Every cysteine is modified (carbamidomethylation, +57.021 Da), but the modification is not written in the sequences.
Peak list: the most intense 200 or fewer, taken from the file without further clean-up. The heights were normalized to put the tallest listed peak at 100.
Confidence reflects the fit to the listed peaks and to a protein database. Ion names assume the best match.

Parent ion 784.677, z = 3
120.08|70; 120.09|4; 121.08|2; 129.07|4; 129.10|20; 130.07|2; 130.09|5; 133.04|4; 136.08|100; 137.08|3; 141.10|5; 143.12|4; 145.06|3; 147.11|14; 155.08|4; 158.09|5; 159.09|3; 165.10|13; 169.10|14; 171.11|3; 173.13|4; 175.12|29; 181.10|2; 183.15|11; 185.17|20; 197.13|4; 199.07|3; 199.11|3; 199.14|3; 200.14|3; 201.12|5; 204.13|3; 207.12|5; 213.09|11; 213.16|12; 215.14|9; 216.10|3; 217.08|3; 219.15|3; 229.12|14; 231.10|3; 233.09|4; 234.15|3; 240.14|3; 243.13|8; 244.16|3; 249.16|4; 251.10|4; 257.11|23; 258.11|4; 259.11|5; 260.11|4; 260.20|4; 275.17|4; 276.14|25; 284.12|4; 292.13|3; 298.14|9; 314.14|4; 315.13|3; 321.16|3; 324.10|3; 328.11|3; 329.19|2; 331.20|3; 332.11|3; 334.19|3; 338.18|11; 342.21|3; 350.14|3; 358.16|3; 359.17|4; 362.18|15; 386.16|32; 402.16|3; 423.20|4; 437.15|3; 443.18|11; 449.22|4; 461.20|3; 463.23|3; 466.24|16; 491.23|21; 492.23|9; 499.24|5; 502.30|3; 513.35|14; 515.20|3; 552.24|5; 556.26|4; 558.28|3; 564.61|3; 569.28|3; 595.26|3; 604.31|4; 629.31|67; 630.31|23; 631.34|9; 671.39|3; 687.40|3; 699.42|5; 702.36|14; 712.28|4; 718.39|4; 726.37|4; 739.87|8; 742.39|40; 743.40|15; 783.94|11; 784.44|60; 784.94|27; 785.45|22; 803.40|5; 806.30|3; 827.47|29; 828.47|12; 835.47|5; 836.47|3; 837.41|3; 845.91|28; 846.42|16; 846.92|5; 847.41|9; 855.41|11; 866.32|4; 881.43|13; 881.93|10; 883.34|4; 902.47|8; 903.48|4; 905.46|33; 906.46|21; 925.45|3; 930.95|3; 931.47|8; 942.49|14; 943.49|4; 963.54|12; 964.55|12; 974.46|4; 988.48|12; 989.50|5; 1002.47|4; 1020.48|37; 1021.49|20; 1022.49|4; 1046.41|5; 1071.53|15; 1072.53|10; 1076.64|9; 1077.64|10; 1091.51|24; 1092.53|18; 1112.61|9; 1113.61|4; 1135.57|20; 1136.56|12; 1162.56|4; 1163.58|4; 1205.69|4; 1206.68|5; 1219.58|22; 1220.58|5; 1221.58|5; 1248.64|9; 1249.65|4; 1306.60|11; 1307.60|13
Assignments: 175.12 = y1 +R, 338.18 = y2 +Y, 466.24 = y3 +Q, 629.31 = y4 +Y, 742.39 = y5 +L, 905.46 = y6 +Y, 1020.48 = y7 +D, 1091.51 = y8 +A, 1162.56 = y9 +A, 1219.58 = y10 +G, 1306.60 = y11 +S, 276.14 = b2 +FQ, 423.20 = b3 +F, 712.28 = b5 +EC, 1046.41 = b8 +GNY, 158.09 = y1-NH3, 321.16 = y2-NH3, 1002.47 = y7-H2O, 259.11 = b2-NH3, 866.32 = b7-NH3, 129.07 = int. GA, 145.06 = int. SG, 216.10 = int. SGA, 233.09 = int. YS-H2O, 251.10 = int. YS, 258.11 = int. AAD, 292.13 = int. YQ, 315.13 = int. GAAD, 332.11 = int. CGN, 350.14 = int. ADY, 437.15 = int. FEC, 120.08 = imm. F, 133.04 = imm. C(cam), 136.08 = imm. Y, 121.08 = imm. F isotope, 137.08 = imm. Y isotope, 630.31 = y4 isotope, 906.46 = y6 isotope, 1021.49 = y7 isotope, 1022.49 = y7 2nd isotope, 1220.58 = y10 isotope, 1221.58 = y10 2nd isotope, 1307.60 = y11 isotope
Peptide candidates:
1. FQFECGNYSGAADYLYQYR (prob. 0.99)
Modified residues: only the fixed ones | Monoisotopic mass: 2350.9953 Da | Intensity explained: 39% | Backbone bonds with an ion: 14 of 18 | Species: Arabidopsis thaliana | Order not fixed by the main ion series: F1-Q2, E4-C5, G6-Y8

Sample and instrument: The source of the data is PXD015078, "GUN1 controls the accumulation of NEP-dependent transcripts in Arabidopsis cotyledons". Sampled organism(s): Arabidopsis thaliana. Conditions of this sample: strain: Col-0; genotype: wild type; material: seedlings (cotyledons); treatment: lincomycin; time: 6 days after sowing; extract: soluble protein fraction. Digested with trypsin. The mass spectrometer was Q Exactive.